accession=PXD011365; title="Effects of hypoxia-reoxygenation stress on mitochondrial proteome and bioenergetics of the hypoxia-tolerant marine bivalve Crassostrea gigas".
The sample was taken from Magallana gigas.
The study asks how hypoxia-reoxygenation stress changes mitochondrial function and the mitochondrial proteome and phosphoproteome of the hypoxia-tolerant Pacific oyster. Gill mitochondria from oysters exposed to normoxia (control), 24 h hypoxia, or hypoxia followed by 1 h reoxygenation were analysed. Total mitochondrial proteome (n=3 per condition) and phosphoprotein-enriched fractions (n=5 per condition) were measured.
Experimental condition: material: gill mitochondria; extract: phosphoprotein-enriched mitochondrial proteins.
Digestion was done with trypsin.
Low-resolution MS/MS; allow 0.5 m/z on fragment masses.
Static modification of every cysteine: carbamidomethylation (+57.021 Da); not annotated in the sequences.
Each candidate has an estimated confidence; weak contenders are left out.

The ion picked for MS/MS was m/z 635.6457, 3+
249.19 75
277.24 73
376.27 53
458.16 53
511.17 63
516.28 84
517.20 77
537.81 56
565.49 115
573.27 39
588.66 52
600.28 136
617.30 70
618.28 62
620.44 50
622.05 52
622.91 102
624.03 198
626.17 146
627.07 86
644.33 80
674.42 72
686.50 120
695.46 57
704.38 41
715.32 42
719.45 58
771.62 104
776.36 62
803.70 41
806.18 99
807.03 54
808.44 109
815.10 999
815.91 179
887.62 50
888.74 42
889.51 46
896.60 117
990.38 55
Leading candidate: IYSGIMHSGSDIQNLNR
ID confidence: confident
Not ruled out: none close
Mods: none
Chemical formula: C80H129N25O27S
Calculated monoisotopic mass: 1903.9210 Da
Error: -3.0 ppm
Neutral mass: 1903.915 Da
Residues the ladder does not order: G4-S8, G9-I12, N14-R17
Explained peaks: 249.19 [a(2)] | 277.24 [b(2)] | 516.28 [y(4)] | 644.33 [y(5)] | 686.50 [y(12)^2 or b(13)-18^2] | 695.46 [b(13)^2] | 771.62 [y(14)^2] | 815.10 [y(15)^2] | 889.51 [b(8)] | 896.60 [y(16)^2]